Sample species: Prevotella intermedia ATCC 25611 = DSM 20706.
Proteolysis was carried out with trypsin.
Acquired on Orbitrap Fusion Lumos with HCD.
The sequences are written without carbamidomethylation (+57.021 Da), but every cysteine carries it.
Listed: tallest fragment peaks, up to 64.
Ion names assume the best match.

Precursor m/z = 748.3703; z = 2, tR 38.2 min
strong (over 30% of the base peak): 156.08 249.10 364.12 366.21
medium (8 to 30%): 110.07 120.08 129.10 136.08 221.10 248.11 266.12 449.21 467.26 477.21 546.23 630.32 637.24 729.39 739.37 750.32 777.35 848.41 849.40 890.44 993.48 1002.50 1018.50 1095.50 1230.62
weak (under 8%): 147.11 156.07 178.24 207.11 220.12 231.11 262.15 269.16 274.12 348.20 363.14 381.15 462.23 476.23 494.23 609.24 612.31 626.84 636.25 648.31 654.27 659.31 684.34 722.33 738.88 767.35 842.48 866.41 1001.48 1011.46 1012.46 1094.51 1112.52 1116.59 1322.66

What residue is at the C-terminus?
Histidine, symbol H.

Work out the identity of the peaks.
y(1) +H	156.08
y(2) +L	269.16
y(3) +P	366.21
y(4) +T	467.26
y(5) +Y	630.32
y(6) +V	729.39
y(7) +I	842.48
y(8) +C	1002.50
y(10) +DL	1230.62
y(11)++ +H	684.34
b(2) +QH	266.12
b(3) +D	381.15
b(4) +L	494.23
b(5) +C	654.27
b(6) +I	767.35
b(7) +V	866.41
y(3)-H2O	348.20
y(5)-H2O	612.31
b(2)-H2O	248.11
b(2)-NH3	249.10
b(3)-H2O	363.14
b(3)-NH3	364.12
b(4)-H2O	476.23
b(4)-NH3	477.21
b(5)-H2O	636.25
b(5)-NH3	637.24
b(6)-NH3	750.32
b(7)-H2O	848.41
b(7)-NH3	849.40
b(8)-H2O	1011.46
b(9)-H2O	1112.52
b(11)-H2O	1322.66
prec-H2O++	739.37
internal LC	274.12
imm(H)	110.07
imm(Y)	136.08
b(8)-H2O iso1	1012.46

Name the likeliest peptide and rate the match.
QHDLCIVYTPLH
ID confidence: high, 99%